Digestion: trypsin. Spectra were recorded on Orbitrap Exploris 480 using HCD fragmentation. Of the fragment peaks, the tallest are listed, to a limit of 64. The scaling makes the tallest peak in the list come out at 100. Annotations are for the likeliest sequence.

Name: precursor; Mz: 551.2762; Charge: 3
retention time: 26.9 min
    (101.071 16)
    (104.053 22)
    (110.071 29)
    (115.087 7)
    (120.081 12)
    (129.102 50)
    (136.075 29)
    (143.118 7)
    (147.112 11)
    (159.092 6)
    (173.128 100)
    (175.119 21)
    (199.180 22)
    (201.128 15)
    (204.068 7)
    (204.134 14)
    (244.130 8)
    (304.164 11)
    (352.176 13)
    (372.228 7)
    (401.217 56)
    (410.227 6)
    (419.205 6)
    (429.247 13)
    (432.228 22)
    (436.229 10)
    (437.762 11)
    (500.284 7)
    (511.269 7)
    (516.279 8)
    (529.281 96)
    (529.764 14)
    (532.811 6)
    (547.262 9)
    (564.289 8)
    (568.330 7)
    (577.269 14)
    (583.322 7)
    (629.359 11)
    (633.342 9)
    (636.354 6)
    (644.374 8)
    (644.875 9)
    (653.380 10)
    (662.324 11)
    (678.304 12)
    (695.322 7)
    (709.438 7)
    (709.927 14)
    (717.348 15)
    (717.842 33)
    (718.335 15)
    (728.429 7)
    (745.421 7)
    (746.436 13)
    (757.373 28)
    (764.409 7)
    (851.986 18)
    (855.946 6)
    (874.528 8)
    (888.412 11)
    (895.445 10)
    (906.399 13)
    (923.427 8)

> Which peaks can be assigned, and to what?
147.112: y1, 204.134: y2, 432.228: y4, 529.281: y5, 757.373: y7, 888.412: y8, 577.269: y10 2+, 662.324: y12 2+, 764.409: b7, 895.445: b8, 129.102: y1-H2O, 717.842: y13-NH3 2+, 173.128: a2, 436.229: internal-QGLH, 101.071: Q immonium, 104.053: M immonium, 110.071: H immonium

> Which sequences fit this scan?
* SLQGLHQMPMPPMGK (confidence 99%)
Likely co-fragmented peptide: LLDGVPEKSGAYKLVISPQGK, charge 4, m/z 550.57; its peaks: 429.247: y4, 516.279: y5, 629.359: y6, 728.429: y7